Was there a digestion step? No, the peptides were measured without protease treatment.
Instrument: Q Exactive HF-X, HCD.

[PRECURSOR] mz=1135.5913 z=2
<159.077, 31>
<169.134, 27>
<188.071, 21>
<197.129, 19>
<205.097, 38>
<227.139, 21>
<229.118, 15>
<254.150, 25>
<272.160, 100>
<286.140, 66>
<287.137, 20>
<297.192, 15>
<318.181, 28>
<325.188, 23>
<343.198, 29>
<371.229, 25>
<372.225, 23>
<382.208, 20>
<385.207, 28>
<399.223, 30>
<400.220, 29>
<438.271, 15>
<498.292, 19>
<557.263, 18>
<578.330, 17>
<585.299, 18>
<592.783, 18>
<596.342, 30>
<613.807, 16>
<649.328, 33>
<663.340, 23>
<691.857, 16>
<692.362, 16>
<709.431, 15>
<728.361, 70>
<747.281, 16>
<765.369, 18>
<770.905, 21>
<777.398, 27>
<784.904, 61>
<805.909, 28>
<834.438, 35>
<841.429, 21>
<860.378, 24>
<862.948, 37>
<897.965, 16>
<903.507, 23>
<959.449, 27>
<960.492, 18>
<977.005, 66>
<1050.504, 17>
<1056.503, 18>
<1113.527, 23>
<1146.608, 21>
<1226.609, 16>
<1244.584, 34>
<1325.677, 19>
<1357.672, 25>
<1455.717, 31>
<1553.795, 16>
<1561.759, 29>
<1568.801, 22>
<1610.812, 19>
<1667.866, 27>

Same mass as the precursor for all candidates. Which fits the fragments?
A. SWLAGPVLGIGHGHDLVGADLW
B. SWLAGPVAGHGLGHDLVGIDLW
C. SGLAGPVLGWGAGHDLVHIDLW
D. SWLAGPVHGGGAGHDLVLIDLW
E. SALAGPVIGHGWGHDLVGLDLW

The answer is E. Tally of matched b and y ions: 5 for A, 11 for B, 4 for C, 4 for D and 19 for E.

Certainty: confident
Fragment annotation: 205.097 (y1), 318.181 (y2), 1561.759 (y14), 159.077 (b2), 272.160 (b3), 343.198 (b4), 400.220 (b5), 596.342 (b7), 709.431 (b8), 903.507 (b10), 1146.608 (b12), 1455.717 (b15), 728.361 (b15(2+)), 1568.801 (b16), 784.904 (b16(2+)), 1667.866 (b17), 834.438 (b17(2+)), 862.948 (b18(2+)), 977.005 (b20(2+)), 585.299 (y5-H2O), 254.150 (b3-H2O), 325.188 (b4-H2O), 382.208 (b5-H2O), 578.330 (b7-H2O), 372.225 (a5), 169.134 (internal PV-CO), 197.129 (internal PV), 229.118 (internal DL), 286.140 (internal GLD), 385.207 (internal DLVG), 399.223 (internal GLDL)